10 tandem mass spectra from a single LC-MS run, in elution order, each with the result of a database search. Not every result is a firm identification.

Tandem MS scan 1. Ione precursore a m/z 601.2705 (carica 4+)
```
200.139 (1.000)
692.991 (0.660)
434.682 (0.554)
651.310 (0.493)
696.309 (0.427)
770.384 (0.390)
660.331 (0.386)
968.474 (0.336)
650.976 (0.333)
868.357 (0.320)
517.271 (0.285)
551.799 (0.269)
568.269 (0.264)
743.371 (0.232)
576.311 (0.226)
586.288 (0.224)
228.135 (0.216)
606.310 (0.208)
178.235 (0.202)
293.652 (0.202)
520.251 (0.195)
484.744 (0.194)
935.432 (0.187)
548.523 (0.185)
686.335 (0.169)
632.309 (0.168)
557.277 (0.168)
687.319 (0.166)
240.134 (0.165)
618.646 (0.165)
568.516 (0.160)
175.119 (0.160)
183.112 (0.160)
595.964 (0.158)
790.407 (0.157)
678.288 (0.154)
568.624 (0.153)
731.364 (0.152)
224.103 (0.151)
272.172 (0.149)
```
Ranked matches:
- NLGS[+79.9663]PPKS[+79.9663]PTHASPQHTQTEK | likely
Peak identities:
```
200.139 (1.000) = a2
692.991 (0.660) = ?
434.682 (0.554) = ?
651.310 (0.493) = y17^3 13C
696.309 (0.427) = ?
770.384 (0.390) = ?
660.331 (0.386) = ?
968.474 (0.336) = y8
650.976 (0.333) = y17^3
868.357 (0.320) = ?
517.271 (0.285) = ?
551.799 (0.269) = ?
568.269 (0.264) = ?
743.371 (0.232) = y6
576.311 (0.226) = ?
586.288 (0.224) = ?
228.135 (0.216) = b2
606.310 (0.208) = y5
178.235 (0.202) = ?
293.652 (0.202) = ?
520.251 (0.195) = ?
484.744 (0.194) = y8^2
935.432 (0.187) = ?
548.523 (0.185) = ?
686.335 (0.169) = ?
632.309 (0.168) = y11^2
557.277 (0.168) = ?
687.319 (0.166) = ?
240.134 (0.165) = ?
618.646 (0.165) = ?
568.516 (0.160) = ?
175.119 (0.160) = ?
183.112 (0.160) = ?
595.964 (0.158) = ?
790.407 (0.157) = ?
678.288 (0.154) = ?
568.624 (0.153) = ?
731.364 (0.152) = y13^2
224.103 (0.151) = ?
272.172 (0.149) = ?
```

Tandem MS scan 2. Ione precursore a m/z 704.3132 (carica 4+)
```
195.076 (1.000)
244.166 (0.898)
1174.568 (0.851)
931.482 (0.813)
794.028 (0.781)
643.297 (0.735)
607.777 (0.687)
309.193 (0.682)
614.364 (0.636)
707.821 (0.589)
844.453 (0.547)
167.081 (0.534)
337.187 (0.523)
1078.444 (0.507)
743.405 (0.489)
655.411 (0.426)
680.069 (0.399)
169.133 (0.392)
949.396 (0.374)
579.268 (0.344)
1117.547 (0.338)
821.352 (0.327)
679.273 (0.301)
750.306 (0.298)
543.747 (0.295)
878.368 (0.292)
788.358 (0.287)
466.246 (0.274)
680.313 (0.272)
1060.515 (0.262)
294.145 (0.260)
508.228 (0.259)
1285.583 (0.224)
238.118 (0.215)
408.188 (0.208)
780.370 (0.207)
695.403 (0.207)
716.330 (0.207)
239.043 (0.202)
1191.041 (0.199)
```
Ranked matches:
- AS[+79.9663]PVPEDHAEAAGAEQGGESTEGNAKPK | near certain
Molecular formula: C112H177N34O49P; Matched intensity: 62%; Bonds covered: 11 of 27; Source protein: Opioid growth factor receptor-like protein 1 (Ogfrl1, Q8VE52); Species: Mus musculus
Peak identities:
```
195.076 (1.000) = ?
244.166 (0.898) = y2
1174.568 (0.851) = y12
931.482 (0.813) = y9
794.028 (0.781) = y24^3
643.297 (0.735) = b14-98^2
607.777 (0.687) = b13-98^2
309.193 (0.682) = ?
614.364 (0.636) = y6
707.821 (0.589) = b15-98^2
844.453 (0.547) = y8
167.081 (0.534) = ?
337.187 (0.523) = b4-98
1078.444 (0.507) = ?
743.405 (0.489) = y7
655.411 (0.426) = ?
680.069 (0.399) = ?
169.133 (0.392) = ?
949.396 (0.374) = ?
579.268 (0.344) = b12-98^2
1117.547 (0.338) = y11
821.352 (0.327) = ?
679.273 (0.301) = internal PEDHAE
750.306 (0.298) = ?
543.747 (0.295) = b11-98^2
878.368 (0.292) = ?
788.358 (0.287) = ?
466.246 (0.274) = y9^2
680.313 (0.272) = y21^3
1060.515 (0.262) = ?
294.145 (0.260) = ?
508.228 (0.259) = b10-98^2
1285.583 (0.224) = b14-98
238.118 (0.215) = b3-98
408.188 (0.208) = b8-98^2
780.370 (0.207) = y16^2
695.403 (0.207) = ?
716.330 (0.207) = ?
239.043 (0.202) = b2
1191.041 (0.199) = ?
```

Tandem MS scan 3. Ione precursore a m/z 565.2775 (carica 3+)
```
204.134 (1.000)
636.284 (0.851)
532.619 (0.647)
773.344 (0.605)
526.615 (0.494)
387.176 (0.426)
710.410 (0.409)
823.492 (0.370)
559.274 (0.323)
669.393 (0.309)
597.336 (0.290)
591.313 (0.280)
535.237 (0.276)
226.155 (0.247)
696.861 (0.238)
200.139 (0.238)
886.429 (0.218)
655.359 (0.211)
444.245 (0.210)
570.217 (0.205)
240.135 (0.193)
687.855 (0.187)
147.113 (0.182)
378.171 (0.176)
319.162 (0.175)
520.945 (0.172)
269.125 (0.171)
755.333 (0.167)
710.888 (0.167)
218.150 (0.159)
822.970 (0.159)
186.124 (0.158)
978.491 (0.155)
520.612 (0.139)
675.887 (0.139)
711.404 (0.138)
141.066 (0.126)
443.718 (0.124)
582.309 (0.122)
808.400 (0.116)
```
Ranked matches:
- GTQKS[+79.9663]IIIHTSEDGK | near certain
Molecular formula: C68H117N20O28P; Matched intensity: 62%; Bonds covered: 7 of 14; Source protein: Cannabinoid receptor 1 (Cnr1, P47746); Species: Mus musculus
Peak identities:
```
204.134 (1.000) = y2
636.284 (0.851) = y6
532.619 (0.647) = parent-98^3
773.344 (0.605) = y7
526.615 (0.494) = ?
387.176 (0.426) = y7^2
710.410 (0.409) = ?
823.492 (0.370) = ?
559.274 (0.323) = parent-18^3
669.393 (0.309) = ?
597.336 (0.290) = b6-98
591.313 (0.280) = y11-98^2
535.237 (0.276) = y5
226.155 (0.247) = ?
696.861 (0.238) = b13-98^2
200.139 (0.238) = ?
886.429 (0.218) = y8
655.359 (0.211) = y12-98^2
444.245 (0.210) = ?
570.217 (0.205) = ?
240.135 (0.193) = ?
687.855 (0.187) = ?
147.113 (0.182) = y1
378.171 (0.176) = y7-18^2
319.162 (0.175) = y3
520.945 (0.172) = ?
269.125 (0.171) = b3-18
755.333 (0.167) = y7-18
710.888 (0.167) = ?
218.150 (0.159) = ?
822.970 (0.159) = ?
186.124 (0.158) = y2-18
978.491 (0.155) = ?
520.612 (0.139) = ?
675.887 (0.139) = ?
711.404 (0.138) = ?
141.066 (0.126) = b2-18
443.718 (0.124) = y8^2
582.309 (0.122) = ?
808.400 (0.116) = b7
```

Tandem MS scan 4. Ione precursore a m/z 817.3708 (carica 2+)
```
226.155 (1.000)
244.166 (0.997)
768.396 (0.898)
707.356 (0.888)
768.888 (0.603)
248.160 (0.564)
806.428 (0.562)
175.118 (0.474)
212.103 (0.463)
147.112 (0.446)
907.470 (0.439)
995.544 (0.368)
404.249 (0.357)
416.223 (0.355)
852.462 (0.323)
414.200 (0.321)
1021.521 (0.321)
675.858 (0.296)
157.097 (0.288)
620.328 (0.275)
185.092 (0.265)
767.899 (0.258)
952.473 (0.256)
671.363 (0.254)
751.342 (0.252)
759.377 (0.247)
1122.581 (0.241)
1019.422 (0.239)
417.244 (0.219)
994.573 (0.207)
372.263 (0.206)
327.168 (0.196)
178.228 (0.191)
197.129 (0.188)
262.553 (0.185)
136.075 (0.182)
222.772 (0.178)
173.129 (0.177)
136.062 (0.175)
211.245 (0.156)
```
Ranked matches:
- S[+79.9663]LSGSTNTVSSEGVTK | toss-up
- SLS[+79.9663]GSTNTVSSEGVTK | toss-up
- SLSGS[+79.9663]TNTVSSEGVTK | long shot
Too few site-determining ions to place the modification firmly.
Source protein: Syntaxin-binding protein 5-like (Stxbp5l, Q5DQR4); Species: Mus musculus
Peak identities (best match):
```
226.155 (1.000) = ?
244.166 (0.997) = ?
768.396 (0.898) = ?
707.356 (0.888) = y7
768.888 (0.603) = ?
248.160 (0.564) = y2
806.428 (0.562) = y8
175.118 (0.474) = ?
212.103 (0.463) = ?
147.112 (0.446) = y1
907.470 (0.439) = y9
995.544 (0.368) = ?
404.249 (0.357) = y4
416.223 (0.355) = ?
852.462 (0.323) = ?
414.200 (0.321) = b5-98
1021.521 (0.321) = y10
675.858 (0.296) = ?
157.097 (0.288) = ?
620.328 (0.275) = y6
185.092 (0.265) = ?
767.899 (0.258) = ?
952.473 (0.256) = ?
671.363 (0.254) = ?
751.342 (0.252) = ?
759.377 (0.247) = ?
1122.581 (0.241) = ?
1019.422 (0.239) = ?
417.244 (0.219) = ?
994.573 (0.207) = ?
372.263 (0.206) = ?
327.168 (0.196) = b4-98
178.228 (0.191) = ?
197.129 (0.188) = ?
262.553 (0.185) = ?
136.075 (0.182) = ?
222.772 (0.178) = ?
173.129 (0.177) = ?
136.062 (0.175) = ?
211.245 (0.156) = ?
```

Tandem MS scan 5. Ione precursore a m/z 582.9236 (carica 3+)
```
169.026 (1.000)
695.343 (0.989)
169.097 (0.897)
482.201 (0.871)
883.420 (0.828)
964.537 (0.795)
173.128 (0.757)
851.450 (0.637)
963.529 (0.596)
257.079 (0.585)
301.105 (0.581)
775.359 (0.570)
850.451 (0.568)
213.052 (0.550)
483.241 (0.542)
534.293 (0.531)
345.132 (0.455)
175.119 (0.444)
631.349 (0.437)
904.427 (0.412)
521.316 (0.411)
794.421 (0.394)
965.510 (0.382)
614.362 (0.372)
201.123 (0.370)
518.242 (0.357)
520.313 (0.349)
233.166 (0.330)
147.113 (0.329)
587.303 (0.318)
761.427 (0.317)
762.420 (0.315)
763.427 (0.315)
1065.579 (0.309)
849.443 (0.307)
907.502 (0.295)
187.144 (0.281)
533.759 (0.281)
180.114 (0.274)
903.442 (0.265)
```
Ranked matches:
- VC[+57.0215]SESSTHFAT[+79.9663]LTAR | likely
- VC[+57.0215]SESSTHFATLT[+79.9663]AR | long shot
Too few site-determining ions to place the modification firmly.
Source protein: Krev interaction trapped protein 1 (Krit1, Q6S5J6); Species: Mus musculus
Peak identities (best match):
```
169.026 (1.000) = ?
695.343 (0.989) = y13-98^2
169.097 (0.897) = ?
482.201 (0.871) = ?
883.420 (0.828) = ?
964.537 (0.795) = ?
173.128 (0.757) = ?
851.450 (0.637) = ?
963.529 (0.596) = ?
257.079 (0.585) = ?
301.105 (0.581) = ?
775.359 (0.570) = y14-98^2
850.451 (0.568) = ?
213.052 (0.550) = ?
483.241 (0.542) = ?
534.293 (0.531) = ?
345.132 (0.455) = ?
175.119 (0.444) = y1
631.349 (0.437) = ?
904.427 (0.412) = ?
521.316 (0.411) = ?
794.421 (0.394) = ?
965.510 (0.382) = ?
614.362 (0.372) = y6-98
201.123 (0.370) = ?
518.242 (0.357) = ?
520.313 (0.349) = ?
233.166 (0.330) = ?
147.113 (0.329) = ?
587.303 (0.318) = y11-98^2
761.427 (0.317) = y7-98
762.420 (0.315) = ?
763.427 (0.315) = ?
1065.579 (0.309) = ?
849.443 (0.307) = ?
907.502 (0.295) = ?
187.144 (0.281) = ?
533.759 (0.281) = ?
180.114 (0.274) = ?
903.442 (0.265) = ?
```

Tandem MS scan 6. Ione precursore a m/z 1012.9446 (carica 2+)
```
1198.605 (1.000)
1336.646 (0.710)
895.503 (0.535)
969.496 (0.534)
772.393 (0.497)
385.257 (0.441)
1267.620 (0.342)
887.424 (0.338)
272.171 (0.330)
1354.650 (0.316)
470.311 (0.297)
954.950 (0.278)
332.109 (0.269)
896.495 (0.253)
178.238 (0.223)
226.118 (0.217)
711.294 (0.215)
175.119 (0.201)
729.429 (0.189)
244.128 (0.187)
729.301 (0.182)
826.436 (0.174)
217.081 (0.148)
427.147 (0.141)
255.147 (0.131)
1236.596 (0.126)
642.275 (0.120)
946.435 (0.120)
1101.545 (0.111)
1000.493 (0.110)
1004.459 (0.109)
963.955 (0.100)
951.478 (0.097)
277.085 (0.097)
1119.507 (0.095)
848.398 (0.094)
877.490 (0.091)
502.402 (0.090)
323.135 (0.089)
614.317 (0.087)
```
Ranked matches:
- [+42.0106]-ATDDKSS[+79.9663]PTLDSANDLPR | likely
- [+42.0106]-ATDDKS[+79.9663]SPTLDSANDLPR | long shot
Too few site-determining ions to place the modification firmly.
Source protein: 1-phosphatidylinositol 3-phosphate 5-kinase (Pikfyve, Q9Z1T6); Species: Mus musculus
Peak identities (best match):
```
1198.605 (1.000) = y11
1336.646 (0.710) = ?
895.503 (0.535) = ?
969.496 (0.534) = ?
772.393 (0.497) = y7
385.257 (0.441) = y3
1267.620 (0.342) = y12-98
887.424 (0.338) = y8
272.171 (0.330) = y2
1354.650 (0.316) = y13-98
470.311 (0.297) = ?
954.950 (0.278) = ?
332.109 (0.269) = internal TDD
896.495 (0.253) = ?
178.238 (0.223) = ?
226.118 (0.217) = ?
711.294 (0.215) = ?
175.119 (0.201) = y1
729.429 (0.189) = ?
244.128 (0.187) = internal DK
729.301 (0.182) = b7-98
826.436 (0.174) = ?
217.081 (0.148) = internal TD
427.147 (0.141) = b4-18
255.147 (0.131) = y2-17
1236.596 (0.126) = ?
642.275 (0.120) = b6-18
946.435 (0.120) = ?
1101.545 (0.111) = y10
1000.493 (0.110) = y9
1004.459 (0.109) = ?
963.955 (0.100) = parent-98^2
951.478 (0.097) = ?
277.085 (0.097) = ?
1119.507 (0.095) = ?
848.398 (0.094) = y15^2
877.490 (0.091) = ?
502.402 (0.090) = ?
323.135 (0.089) = ?
614.317 (0.087) = y5
```

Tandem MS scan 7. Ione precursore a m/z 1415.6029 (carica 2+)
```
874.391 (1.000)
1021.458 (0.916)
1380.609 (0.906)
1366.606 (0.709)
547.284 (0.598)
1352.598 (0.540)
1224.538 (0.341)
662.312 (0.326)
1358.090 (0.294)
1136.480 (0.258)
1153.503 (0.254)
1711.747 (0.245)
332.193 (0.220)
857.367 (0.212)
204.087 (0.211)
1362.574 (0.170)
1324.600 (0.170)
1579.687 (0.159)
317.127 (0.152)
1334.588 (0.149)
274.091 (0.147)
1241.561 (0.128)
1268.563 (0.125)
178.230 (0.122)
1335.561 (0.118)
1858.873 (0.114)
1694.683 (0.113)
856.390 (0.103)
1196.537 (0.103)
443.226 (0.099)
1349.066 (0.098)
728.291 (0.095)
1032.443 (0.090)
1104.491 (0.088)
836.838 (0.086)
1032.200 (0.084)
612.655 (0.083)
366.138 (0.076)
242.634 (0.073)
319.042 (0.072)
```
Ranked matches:
- MGQAGSTISNS[+79.9663]HAQPFDFPDDSQNAK | long shot
- MGQAGS[+79.9663]TISNSHAQPFDFPDDSQNAK | long shot
- MGQAGSTIS[+79.9663]NSHAQPFDFPDDSQNAK | long shot
- MGQAGST[+79.9663]ISNSHAQPFDFPDDSQNAK | long shot
Too few site-determining ions to place the modification firmly.
Source protein: Gap junction alpha-1 protein (Gja1, P23242); Species: Mus musculus
Peak identities (best match):
```
874.391 (1.000) = y8
1021.458 (0.916) = y9
1380.609 (0.906) = y12
1366.606 (0.709) = parent-98^2
547.284 (0.598) = y5
1352.598 (0.540) = b14-98
1224.538 (0.341) = b13-98
662.312 (0.326) = y6
1358.090 (0.294) = ?
1136.480 (0.258) = y10
1153.503 (0.254) = b12-98
1711.747 (0.245) = b17-98
332.193 (0.220) = y3
857.367 (0.212) = y8-17
204.087 (0.211) = ?
1362.574 (0.170) = ?
1324.600 (0.170) = ?
1579.687 (0.159) = y14
317.127 (0.152) = b3
1334.588 (0.149) = ?
274.091 (0.147) = ?
1241.561 (0.128) = ?
1268.563 (0.125) = ?
178.230 (0.122) = ?
1335.561 (0.118) = ?
1858.873 (0.114) = ?
1694.683 (0.113) = b16
856.390 (0.103) = y8-18
1196.537 (0.103) = ?
443.226 (0.099) = y4-17
1349.066 (0.098) = ?
728.291 (0.095) = ?
1032.443 (0.090) = ?
1104.491 (0.088) = ?
836.838 (0.086) = ?
1032.200 (0.084) = ?
612.655 (0.083) = ?
366.138 (0.076) = ?
242.634 (0.073) = ?
319.042 (0.072) = ?
```

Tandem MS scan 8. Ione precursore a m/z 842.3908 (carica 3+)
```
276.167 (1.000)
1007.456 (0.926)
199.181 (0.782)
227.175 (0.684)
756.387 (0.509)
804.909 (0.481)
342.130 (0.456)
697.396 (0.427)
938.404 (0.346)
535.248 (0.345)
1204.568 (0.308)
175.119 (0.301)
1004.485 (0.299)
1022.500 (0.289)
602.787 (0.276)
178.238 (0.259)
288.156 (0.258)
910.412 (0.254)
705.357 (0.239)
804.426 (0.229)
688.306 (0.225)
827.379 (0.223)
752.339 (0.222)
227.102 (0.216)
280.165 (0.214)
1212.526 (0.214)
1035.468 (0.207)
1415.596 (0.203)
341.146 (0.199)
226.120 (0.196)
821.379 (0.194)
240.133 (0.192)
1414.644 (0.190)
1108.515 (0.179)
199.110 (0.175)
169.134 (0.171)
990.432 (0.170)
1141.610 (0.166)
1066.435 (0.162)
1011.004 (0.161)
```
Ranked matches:
- VPHLEEVMSPVTTPT[+79.9663]DEDVGHR | very likely
Molecular formula: C104H166N29O40PS; Matched intensity: 20%; Bonds covered: 4 of 21; Source protein: Protein Aster-B (Gramd1b, Q80TI0); Species: Mus musculus
Peak identities:
```
276.167 (1.000) = ?
1007.456 (0.926) = y9-98
199.181 (0.782) = ?
227.175 (0.684) = ?
756.387 (0.509) = ?
804.909 (0.481) = ?
342.130 (0.456) = ?
697.396 (0.427) = ?
938.404 (0.346) = ?
535.248 (0.345) = ?
1204.568 (0.308) = ?
175.119 (0.301) = y1
1004.485 (0.299) = b9-18
1022.500 (0.289) = b9
602.787 (0.276) = ?
178.238 (0.259) = ?
288.156 (0.258) = ?
910.412 (0.254) = ?
705.357 (0.239) = b6
804.426 (0.229) = b7
688.306 (0.225) = ?
827.379 (0.223) = ?
752.339 (0.222) = ?
227.102 (0.216) = ?
280.165 (0.214) = ?
1212.526 (0.214) = ?
1035.468 (0.207) = ?
1415.596 (0.203) = ?
341.146 (0.199) = ?
226.120 (0.196) = ?
821.379 (0.194) = ?
240.133 (0.192) = ?
1414.644 (0.190) = ?
1108.515 (0.179) = ?
199.110 (0.175) = ?
169.134 (0.171) = a2
990.432 (0.170) = ?
1141.610 (0.166) = ?
1066.435 (0.162) = ?
1011.004 (0.161) = ?
```

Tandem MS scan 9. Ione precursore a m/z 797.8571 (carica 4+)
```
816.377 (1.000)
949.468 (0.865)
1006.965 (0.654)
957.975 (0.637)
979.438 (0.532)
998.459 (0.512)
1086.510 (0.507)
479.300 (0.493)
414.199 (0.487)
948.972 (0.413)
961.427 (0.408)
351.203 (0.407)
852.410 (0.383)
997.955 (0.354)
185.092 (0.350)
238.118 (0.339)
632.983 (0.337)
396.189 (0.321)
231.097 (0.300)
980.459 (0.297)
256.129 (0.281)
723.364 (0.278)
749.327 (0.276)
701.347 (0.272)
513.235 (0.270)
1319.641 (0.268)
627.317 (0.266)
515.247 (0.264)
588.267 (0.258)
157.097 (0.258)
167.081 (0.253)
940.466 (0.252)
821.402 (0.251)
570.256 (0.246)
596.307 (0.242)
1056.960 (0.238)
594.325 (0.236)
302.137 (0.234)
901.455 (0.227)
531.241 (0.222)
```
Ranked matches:
- TEATQGLDYVPS[+79.9663]AGTIS[+79.9663]PTSSLEEDKGFK | long shot
- TEATQGLDYVPSAGTIS[+79.9663]PTS[+79.9663]SLEEDKGFK | long shot
- TEATQGLDYVPSAGT[+79.9663]IS[+79.9663]PTSSLEEDKGFK | long shot
- TEATQGLDYVPSAGTIS[+79.9663]PT[+79.9663]SSLEEDKGFK | long shot
Too few site-determining ions to place the modification firmly.
Peak identities (best match):
```
816.377 (1.000) = b8
949.468 (0.865) = ?
1006.965 (0.654) = y19-98^2
957.975 (0.637) = ?
979.438 (0.532) = b9
998.459 (0.512) = ?
1086.510 (0.507) = ?
479.300 (0.493) = y4
414.199 (0.487) = internal QGLD
948.972 (0.413) = ?
961.427 (0.408) = b9-18
351.203 (0.407) = y3
852.410 (0.383) = y7
997.955 (0.354) = ?
185.092 (0.350) = ?
238.118 (0.339) = ?
632.983 (0.337) = ?
396.189 (0.321) = ?
231.097 (0.300) = b2
980.459 (0.297) = ?
256.129 (0.281) = ?
723.364 (0.278) = y6
749.327 (0.276) = ?
701.347 (0.272) = b7
513.235 (0.270) = b5-18
1319.641 (0.268) = y12-18
627.317 (0.266) = ?
515.247 (0.264) = ?
588.267 (0.258) = b6
157.097 (0.258) = ?
167.081 (0.253) = ?
940.466 (0.252) = ?
821.402 (0.251) = ?
570.256 (0.246) = b6-18
596.307 (0.242) = ?
1056.960 (0.238) = ?
594.325 (0.236) = y5
302.137 (0.234) = b3
901.455 (0.227) = ?
531.241 (0.222) = b5
```

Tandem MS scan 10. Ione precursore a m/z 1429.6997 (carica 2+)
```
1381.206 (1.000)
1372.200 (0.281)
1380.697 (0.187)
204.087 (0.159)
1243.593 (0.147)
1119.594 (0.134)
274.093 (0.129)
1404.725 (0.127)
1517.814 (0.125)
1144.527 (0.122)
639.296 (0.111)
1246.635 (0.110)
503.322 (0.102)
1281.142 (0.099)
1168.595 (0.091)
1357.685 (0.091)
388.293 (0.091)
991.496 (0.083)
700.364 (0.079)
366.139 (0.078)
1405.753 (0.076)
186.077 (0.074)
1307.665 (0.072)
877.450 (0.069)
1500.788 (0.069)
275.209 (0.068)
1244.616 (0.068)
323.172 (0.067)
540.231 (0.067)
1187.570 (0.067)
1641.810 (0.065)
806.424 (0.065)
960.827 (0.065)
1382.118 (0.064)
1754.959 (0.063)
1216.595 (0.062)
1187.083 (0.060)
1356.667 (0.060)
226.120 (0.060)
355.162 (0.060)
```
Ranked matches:
- S[+79.9663]LSTSGESLYHVLGLDKNATSDDIKK | toss-up
- SLS[+79.9663]TSGESLYHVLGLDKNATSDDIKK | long shot
- SLSTS[+79.9663]GESLYHVLGLDKNATSDDIKK | long shot
- SLSTSGES[+79.9663]LYHVLGLDKNATSDDIKK | long shot
Too few site-determining ions to place the modification firmly.
Peak identities (best match):
```
1381.206 (1.000) = ?
1372.200 (0.281) = ?
1380.697 (0.187) = parent-98^2
204.087 (0.159) = ?
1243.593 (0.147) = b12-98
1119.594 (0.134) = y10
274.093 (0.129) = ?
1404.725 (0.127) = y13
1517.814 (0.125) = y14
1144.527 (0.122) = b11-98
639.296 (0.111) = ?
1246.635 (0.110) = ?
503.322 (0.102) = y4
1281.142 (0.099) = y24-17^2
1168.595 (0.091) = ?
1357.685 (0.091) = ?
388.293 (0.091) = y3
991.496 (0.083) = y9
700.364 (0.079) = ?
366.139 (0.078) = ?
1405.753 (0.076) = ?
186.077 (0.074) = ?
1307.665 (0.072) = b25-98^2
877.450 (0.069) = y8
1500.788 (0.069) = y14-17
275.209 (0.068) = y2
1244.616 (0.068) = ?
323.172 (0.067) = ?
540.231 (0.067) = ?
1187.570 (0.067) = ?
1641.810 (0.065) = b16-98
806.424 (0.065) = y7
960.827 (0.065) = ?
1382.118 (0.064) = ?
1754.959 (0.063) = ?
1216.595 (0.062) = y11-18
1187.083 (0.060) = b23-98^2
1356.667 (0.060) = b25^2
226.120 (0.060) = ?
355.162 (0.060) = ?
```

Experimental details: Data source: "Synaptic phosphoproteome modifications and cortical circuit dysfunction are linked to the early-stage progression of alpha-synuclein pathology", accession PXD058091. Sampled organism(s): Mus musculus. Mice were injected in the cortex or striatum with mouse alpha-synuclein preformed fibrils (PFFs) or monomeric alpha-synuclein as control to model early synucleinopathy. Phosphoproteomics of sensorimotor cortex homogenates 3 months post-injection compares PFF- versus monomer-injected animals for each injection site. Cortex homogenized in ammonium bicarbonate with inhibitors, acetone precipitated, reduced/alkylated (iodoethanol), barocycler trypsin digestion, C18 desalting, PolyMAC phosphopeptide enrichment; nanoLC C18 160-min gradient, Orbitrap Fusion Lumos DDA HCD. Recorded for this sample: strain: C57; material: sensorimotor cortex homogenate; treatment: alpha-synuclein preformed fibrils; time: 3 months post-injection; extract: phosphopeptide enrichment (PolyMAC). The proteins were cleaved with trypsin. The measurements used Orbitrap Fusion Lumos as the mass spectrometer and HCD for fragmentation.